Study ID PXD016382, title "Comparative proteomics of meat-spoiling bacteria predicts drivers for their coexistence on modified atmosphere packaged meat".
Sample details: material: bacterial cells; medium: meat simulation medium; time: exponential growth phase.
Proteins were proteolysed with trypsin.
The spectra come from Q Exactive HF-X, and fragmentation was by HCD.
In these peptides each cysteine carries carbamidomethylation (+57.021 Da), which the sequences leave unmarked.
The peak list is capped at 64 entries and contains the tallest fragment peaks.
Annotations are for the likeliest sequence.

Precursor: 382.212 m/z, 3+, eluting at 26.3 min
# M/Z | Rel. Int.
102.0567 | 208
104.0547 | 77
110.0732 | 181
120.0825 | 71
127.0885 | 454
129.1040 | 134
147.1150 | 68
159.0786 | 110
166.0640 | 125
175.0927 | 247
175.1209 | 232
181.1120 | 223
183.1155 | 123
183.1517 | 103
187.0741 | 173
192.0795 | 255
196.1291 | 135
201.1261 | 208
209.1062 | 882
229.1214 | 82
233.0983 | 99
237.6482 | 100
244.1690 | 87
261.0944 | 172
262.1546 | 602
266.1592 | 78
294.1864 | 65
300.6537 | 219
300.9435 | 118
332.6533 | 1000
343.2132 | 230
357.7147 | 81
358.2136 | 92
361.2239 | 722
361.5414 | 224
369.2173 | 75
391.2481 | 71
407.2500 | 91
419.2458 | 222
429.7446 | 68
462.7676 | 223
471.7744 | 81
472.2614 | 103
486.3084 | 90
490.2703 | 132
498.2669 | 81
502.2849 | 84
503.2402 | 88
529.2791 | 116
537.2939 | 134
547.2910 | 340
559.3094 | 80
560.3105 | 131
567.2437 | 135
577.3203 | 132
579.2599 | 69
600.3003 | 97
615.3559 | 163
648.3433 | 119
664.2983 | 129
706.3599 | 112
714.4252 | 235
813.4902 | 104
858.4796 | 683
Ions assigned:
ion	m/z
y1 +K	147.1150
y2 +P	244.1690
y3 +N	358.2136
y4 +K	486.3084
y5 +E	615.3559
y6 +V	714.4252
y6^2	357.7147
y7 +V	813.4902
y7^2	407.2500
y8^2 +E	471.7744
y9^2 +M	537.2939
y1-H2O	129.1040
y8-H2O^2	462.7676
a2	175.0927
imm(E)	102.0567
imm(M)	104.0547
Proposed sequence: AMEVVEKNPK [good, 90%]
Chemical formula: C49H85N13O16S
Share of listed intensity explained: 17%
Observed mass: 1143.614 Da
Specificity: one end was not made by the enzyme